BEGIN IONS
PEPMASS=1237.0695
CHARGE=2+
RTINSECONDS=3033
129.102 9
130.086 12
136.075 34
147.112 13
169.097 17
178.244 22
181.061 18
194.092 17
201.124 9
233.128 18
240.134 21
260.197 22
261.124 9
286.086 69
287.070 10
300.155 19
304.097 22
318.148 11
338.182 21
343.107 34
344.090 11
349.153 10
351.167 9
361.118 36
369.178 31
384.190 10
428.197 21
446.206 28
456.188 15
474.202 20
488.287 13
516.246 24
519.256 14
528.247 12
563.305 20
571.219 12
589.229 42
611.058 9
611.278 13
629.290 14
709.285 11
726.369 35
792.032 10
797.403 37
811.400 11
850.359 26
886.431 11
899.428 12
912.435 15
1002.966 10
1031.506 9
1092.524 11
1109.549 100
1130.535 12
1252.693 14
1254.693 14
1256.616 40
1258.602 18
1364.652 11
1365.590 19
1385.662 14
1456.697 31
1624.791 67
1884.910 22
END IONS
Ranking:
1. [+42.0106]-NM[+15.9949]GIDPYPAAEFPTNAYSTDIK | leaning, 80%
2. something else | doubtful, 20%
Labelled peaks: 129.102 is y1-H2O+, 130.086 is y1-NH3+, 136.075 is imm(Y), 147.112 is y1+, 169.097 is internal-PA, 233.128 is internal-PY-CO, 240.134 is internal-PAA, 260.197 is y2+, 261.124 is internal-PY, 286.086 is b2-H2O+, 287.070 is b2-NH3+, 304.097 is b2+, 318.148 is internal-M[+15.9949]GI, 343.107 is b3-H2O+, 344.090 is b3-NH3+, 349.153 is internal-NAY, 361.118 is b3+, 369.178 is internal-PAAE, 384.190 is internal-PTNA, 446.206 is a4+, 456.188 is b4-H2O+, 474.202 is b4+, 516.246 is internal-PAAEF, 563.305 is y5+, 571.219 is b5-H2O+, 589.229 is b5+, 629.290 is internal-PYPAAE, 726.369 is y6+, 797.403 is y7+, 1092.524 is y10-NH3+, 1109.549 is y10+, 1256.616 is y11+, 1385.662 is y12+, 1456.697 is y13+, 1624.791 is y15+, 1884.910 is y17+

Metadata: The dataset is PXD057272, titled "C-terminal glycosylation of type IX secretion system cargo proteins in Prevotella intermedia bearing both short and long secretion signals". The analysed material came from Prevotella intermedia ATCC 25611 = DSM 20706. Sample conditions: strain: ATCC 25611; medium: brain-heart infusion and tryptic soy broth with hemin, vitamin K and cysteine; time: 24 h growth. The sample was digested using trypsin. Run on Orbitrap Fusion Lumos.